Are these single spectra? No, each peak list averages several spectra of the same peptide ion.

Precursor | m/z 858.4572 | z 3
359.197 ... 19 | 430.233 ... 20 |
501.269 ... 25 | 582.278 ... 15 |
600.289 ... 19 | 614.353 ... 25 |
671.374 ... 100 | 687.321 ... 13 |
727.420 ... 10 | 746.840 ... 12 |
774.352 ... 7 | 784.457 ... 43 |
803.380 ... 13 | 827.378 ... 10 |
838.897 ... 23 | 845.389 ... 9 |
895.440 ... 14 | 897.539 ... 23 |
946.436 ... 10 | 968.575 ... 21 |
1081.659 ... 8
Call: AAEQSISSATSSPGFALALLGLAASPR 99%
Formula: C112H185N31O38; Calculated mass: 2572.3497 Da; Matched intensity: 86%; Stretches of unproven order: A1-I6, P13-A16, S25-R27
Ions assigned:
ion	m/z
y3	359.197
y4	430.233
y5	501.269
b6-H2O	582.278
b6	600.289
y6	614.353
y7	671.374
b7	687.321
y15++	727.420
b8	774.352
y8	784.457
b9-H2O	827.378
b9	845.389
y9	897.539
b10	946.436
y10	968.575
y11	1081.659

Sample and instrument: The biological source of the sample is Zea mays. The method of fragmentation was CID.